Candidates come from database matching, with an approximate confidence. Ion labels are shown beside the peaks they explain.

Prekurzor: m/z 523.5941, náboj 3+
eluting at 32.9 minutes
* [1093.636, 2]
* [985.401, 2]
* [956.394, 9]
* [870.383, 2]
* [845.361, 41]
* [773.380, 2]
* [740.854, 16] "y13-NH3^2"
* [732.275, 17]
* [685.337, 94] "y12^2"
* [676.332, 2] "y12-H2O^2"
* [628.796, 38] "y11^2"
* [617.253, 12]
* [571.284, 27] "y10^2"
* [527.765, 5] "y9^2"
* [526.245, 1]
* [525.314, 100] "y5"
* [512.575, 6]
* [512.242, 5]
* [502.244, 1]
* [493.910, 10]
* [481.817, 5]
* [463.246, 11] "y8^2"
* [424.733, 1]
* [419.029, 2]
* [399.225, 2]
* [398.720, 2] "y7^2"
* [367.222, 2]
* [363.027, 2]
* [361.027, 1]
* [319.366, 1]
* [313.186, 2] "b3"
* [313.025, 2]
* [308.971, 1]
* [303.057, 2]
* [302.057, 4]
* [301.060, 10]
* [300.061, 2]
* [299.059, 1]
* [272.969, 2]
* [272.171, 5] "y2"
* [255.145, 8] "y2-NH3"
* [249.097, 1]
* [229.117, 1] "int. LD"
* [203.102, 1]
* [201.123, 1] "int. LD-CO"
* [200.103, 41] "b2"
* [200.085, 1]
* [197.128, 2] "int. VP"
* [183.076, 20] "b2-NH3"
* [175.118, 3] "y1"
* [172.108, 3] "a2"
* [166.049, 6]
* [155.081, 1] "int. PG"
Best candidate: AQLDSEERDPGVPR (confidence 99%)
PTMs: none; Molecular formula: C64H105N21O25; Calculated mass: 1567.7590 Da; Matched intensity: 70%; Backbone bonds with an ion: 9 of 13; Residues whose order the peaks leave open: A1-Q2, R8-D9, P10-V12

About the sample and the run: The sample comes from Homo sapiens. Precursors were fragmented using HCD.